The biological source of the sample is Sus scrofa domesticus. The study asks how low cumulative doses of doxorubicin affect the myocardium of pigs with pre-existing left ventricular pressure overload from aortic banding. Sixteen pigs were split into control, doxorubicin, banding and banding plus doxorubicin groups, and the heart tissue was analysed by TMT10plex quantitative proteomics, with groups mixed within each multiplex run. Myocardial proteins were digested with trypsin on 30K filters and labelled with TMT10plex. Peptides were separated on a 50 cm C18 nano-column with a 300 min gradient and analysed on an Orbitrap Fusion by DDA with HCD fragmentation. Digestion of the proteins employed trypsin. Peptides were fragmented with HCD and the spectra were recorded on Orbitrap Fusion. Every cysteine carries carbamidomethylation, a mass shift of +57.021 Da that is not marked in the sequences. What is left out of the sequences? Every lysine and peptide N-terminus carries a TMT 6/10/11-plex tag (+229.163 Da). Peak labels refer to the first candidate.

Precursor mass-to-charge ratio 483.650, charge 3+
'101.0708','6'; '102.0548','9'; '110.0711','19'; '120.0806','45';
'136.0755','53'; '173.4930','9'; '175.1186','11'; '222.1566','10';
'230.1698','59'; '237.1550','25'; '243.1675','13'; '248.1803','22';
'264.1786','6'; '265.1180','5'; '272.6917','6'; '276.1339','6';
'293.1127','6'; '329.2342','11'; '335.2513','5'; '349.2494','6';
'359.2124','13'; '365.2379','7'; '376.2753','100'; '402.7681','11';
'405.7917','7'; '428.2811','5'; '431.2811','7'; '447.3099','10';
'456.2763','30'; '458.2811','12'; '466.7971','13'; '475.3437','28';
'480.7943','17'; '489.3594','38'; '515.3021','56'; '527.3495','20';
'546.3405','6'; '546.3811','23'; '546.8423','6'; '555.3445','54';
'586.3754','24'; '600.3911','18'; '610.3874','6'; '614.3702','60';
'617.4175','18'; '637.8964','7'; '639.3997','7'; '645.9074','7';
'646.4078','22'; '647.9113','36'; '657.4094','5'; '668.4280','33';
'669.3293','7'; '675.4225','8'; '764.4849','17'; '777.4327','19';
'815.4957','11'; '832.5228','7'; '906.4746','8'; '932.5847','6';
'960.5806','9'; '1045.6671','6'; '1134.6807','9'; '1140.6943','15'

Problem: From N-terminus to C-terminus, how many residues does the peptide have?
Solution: The peptide has 8 residues.

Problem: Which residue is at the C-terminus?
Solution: K, that is, lysine.

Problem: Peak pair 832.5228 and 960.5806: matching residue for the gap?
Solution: A difference of 128.0578 is observed; it matches glutamine (Q), residue mass 128.0586.

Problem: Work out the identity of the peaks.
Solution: 376.2753 y1, 489.3594 y2, 617.4175 y3, 764.4849 y4, 237.1550 b2²⁺, 832.5228 b5, 960.5806 b6, 480.7943 b6²⁺, 600.3911 y3-NH3, 456.2763 b2-NH3, 555.3445 b3-NH3, 668.4280 b4-NH3, 815.4957 b5-NH3, 932.5847 a6, 101.0708 imm(Q), 120.0806 imm(F), 230.1698 cleaved tag

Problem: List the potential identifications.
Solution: SRVIFQLK
ID confidence: 99%
Next best: none